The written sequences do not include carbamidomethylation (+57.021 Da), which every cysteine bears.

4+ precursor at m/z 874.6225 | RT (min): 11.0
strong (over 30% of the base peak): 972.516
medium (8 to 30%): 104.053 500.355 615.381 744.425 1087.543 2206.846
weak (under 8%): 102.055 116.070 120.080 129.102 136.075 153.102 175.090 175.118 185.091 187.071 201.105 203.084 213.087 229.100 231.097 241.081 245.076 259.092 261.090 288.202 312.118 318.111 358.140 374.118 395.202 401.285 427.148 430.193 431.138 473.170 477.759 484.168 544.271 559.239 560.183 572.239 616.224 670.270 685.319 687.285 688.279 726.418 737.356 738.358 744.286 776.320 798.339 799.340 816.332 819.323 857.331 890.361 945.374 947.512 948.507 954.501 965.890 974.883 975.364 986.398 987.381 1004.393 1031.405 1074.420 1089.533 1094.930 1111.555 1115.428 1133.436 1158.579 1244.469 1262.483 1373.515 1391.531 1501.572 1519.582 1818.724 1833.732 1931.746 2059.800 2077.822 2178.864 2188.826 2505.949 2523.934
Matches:
1) EEADGNKMEEEEGAKGEDEEMADPMEDVIIR	near certain
Explained intensity: 82%
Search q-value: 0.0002
Measured neutral mass: 3494.461 Da
Stretches of unproven order: A3-N6, K7-E9, G13-A14, K15-E17, P24-M25
Fragment annotation: 102.055 a1, 104.053 imm M, 175.090 MA-CO internal, 175.118 y1, 185.091 DP-CO internal, 187.071 AD internal, 201.105 PM-CO internal, 203.084 MA internal, 213.087 DP internal, 229.100 PM internal, 231.097 a2, 241.081 b2-H2O, 245.076 ED internal, 259.092 b2, 261.090 ME internal, 288.202 y2, 312.118 b3-H2O, 318.111 MAD internal, 358.140 PME internal, 374.118 EDE internal, 401.285 y3, 427.148 b4-H2O, 430.193 KGED internal, 431.138 GEDE internal, 473.170 DPME internal, 477.759 y8-H2O++, 484.168 b5-H2O, 500.355 y4, 544.271 y9++, 572.239 PMEDV internal, 615.381 y5, 616.224 b6, 685.319 PMEDVI internal, 726.418 y6-H2O, 744.425 y6, 954.501 y8-H2O, 965.890 b18-H2O++, 972.516 y8, 974.883 b18++, 987.381 b9-NH3, 1004.393 b9, 1087.543 y9, 1094.930 b20-H2O++, 1115.428 b10-H2O, 1133.436 b10, 1158.579 y10, 1244.469 b11-H2O, 1262.483 b11, 1373.515 b12-H2O, 1391.531 b12, 1501.572 b14-H2O, 1519.582 b14, 1833.732 b17, 1931.746 b18-NH3, 2059.800 b19-H2O, 2077.822 b19, 2178.864 a20, 2188.826 b20-H2O, 2206.846 b20, 2505.949 b23-H2O, 2523.934 b23

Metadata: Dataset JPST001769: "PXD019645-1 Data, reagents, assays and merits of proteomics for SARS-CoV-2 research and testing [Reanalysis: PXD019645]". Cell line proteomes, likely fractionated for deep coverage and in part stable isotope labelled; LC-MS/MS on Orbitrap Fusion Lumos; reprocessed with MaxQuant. The protease here was trypsin. Note that the instrument was Orbitrap Fusion Lumos.